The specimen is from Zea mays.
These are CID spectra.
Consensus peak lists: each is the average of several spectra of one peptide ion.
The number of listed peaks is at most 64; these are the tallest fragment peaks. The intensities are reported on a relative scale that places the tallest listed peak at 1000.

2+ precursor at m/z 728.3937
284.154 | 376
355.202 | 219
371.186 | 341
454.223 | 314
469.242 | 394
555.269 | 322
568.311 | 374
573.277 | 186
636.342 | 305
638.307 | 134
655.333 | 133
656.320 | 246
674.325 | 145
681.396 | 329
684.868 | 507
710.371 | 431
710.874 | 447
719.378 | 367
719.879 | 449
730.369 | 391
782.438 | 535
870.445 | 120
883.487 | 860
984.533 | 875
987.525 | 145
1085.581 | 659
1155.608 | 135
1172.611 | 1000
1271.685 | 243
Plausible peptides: {"SPVSTTTTLVNHAK": "secure, 99%"}
Monoisotopic mass: 1454.7729 Da; Stretches of unproven order: H12-A13
Fragment assignments: y3+ 355.20, y4+ 469.24, y5+ 568.31, y6+ 681.40, y7+ 782.44, y8+ 883.49, y9+ 984.53, y10+ 1085.58, y11+ 1172.61, y12+ 1271.69, y12++ 636.34, y13++ 684.87, b3+ 284.15, b4+ 371.19, b6+ 573.28, b7+ 674.33, b10+ 987.53, b13++ 655.33, b5-H2O+ 454.22, b6-H2O+ 555.27, b7-H2O+ 656.32, b9-H2O+ 870.45, precursor-H2O++ 719.38, precursor-NH3++ 719.88